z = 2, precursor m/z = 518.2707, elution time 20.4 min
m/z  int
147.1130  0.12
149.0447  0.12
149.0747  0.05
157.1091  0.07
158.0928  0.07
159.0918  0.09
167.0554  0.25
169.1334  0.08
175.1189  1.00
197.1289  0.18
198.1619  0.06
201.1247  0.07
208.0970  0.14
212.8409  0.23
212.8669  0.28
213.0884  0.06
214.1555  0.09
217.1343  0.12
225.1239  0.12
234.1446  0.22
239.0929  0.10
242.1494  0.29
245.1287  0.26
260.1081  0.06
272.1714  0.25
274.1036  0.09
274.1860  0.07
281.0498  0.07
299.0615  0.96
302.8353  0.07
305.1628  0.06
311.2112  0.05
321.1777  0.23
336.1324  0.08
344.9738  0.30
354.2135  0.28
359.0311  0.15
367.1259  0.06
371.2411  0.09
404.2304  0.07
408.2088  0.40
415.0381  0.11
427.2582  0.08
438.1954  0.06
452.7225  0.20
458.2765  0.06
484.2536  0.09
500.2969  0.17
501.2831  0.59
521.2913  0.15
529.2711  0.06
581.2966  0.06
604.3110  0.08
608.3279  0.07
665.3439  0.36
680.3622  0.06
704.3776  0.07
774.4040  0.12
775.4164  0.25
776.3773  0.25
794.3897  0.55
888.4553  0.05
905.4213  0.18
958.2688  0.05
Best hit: LQEGSLSSSK
Conf.: high
Mods: none | Molecular formula: C42H74N12O18 | Calculated monoisotopic mass: 1034.5244 Da | Error: +2.4 ppm | Bonds covered: 8 of 9 | Observed mass: 1034.527 Da | Stretches of unproven order: L1-Q2
Assigned peaks:
- y1, 147.11
- a2, 214.16
- b2-NH3, 225.12
- y2, 234.14
- b2, 242.15
- internal EGS, 274.10
- y3, 321.18
- y4, 408.21
- y9-H2O(2+), 452.72
- y5, 521.29
- y6, 608.33
- y7, 665.34
- y8-H2O, 776.38
- y8, 794.39
- y9-NH3, 905.42

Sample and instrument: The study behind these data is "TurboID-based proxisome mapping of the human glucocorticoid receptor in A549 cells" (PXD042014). The sample was sourced from Homo sapiens. Sample details: strain: A549; material: cells; extract: streptavidin pull-down of biotinylated proteins. Digestion protease: trypsin. Recorded with HCD fragmentation (instrument: Q Exactive HF).